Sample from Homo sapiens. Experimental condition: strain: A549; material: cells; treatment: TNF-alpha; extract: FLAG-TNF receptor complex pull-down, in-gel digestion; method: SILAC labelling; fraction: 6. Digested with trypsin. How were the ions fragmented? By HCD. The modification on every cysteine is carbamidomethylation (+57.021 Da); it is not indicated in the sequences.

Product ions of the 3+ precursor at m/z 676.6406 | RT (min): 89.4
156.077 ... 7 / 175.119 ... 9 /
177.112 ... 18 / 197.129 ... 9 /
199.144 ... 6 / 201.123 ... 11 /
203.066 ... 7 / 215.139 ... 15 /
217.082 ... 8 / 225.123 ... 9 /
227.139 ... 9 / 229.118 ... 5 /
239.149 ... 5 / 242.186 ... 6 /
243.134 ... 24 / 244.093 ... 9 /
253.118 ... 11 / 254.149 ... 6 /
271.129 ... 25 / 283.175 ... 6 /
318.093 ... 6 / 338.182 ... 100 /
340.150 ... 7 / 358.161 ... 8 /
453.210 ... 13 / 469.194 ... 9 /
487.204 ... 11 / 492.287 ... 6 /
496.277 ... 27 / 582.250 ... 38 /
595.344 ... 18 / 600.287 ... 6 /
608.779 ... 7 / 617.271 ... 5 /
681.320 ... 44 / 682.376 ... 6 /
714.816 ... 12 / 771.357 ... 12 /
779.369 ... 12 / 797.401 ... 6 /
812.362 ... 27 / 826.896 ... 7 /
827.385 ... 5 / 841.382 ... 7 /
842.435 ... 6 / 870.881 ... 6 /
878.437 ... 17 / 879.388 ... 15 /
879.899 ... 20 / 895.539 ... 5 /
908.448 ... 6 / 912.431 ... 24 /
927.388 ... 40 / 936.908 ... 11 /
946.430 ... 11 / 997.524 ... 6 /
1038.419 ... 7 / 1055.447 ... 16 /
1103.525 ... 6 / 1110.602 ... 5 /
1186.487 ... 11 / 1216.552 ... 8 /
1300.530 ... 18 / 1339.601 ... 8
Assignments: 175.12 [y1 +R], 338.18 [y2 +Y], 453.21 [y3 +D], 582.25 [y4 +E], 681.32 [y5 +V], 812.36 [y6 +M], 927.39 [y7 +D], 1055.45 [y8 +Q], 1186.49 [y9 +M], 1300.53 [y10 +N], 714.82 [y11^2 +K], 771.36 [y12^2 +L], 879.39 [y14^2 +SE], 936.91 [y15^2 +D], 271.13 [b2 +[Acetyl]-LD], 358.16 [b3 +S], 487.20 [b4 +E], 600.29 [b5 +L], 1216.55 [b10], 608.78 [b10^2], 1038.42 [y8-NH3], 870.88 [y14-NH3^2], 253.12 [b2-H2O], 340.15 [b3-H2O], 469.19 [b4-H2O], 243.13 [a2], 201.12 [internal VE-CO], 203.07 [internal DS], 217.08 [internal SE], 229.12 [internal VE], 242.19 [internal LK], 244.09 [internal QD]
Best match: [Acetyl]-LDSELKNMQDMVEDYR
Confidence: 99%
Molecular formula: C84H134N22O32S2
Monoisotopic mass: 2026.8976 Da
Mass error: +1.2 ppm
Source protein: Keratin, type II cytoskeletal 1 (KRT1, P04264)
Order not fixed by the main ion series: none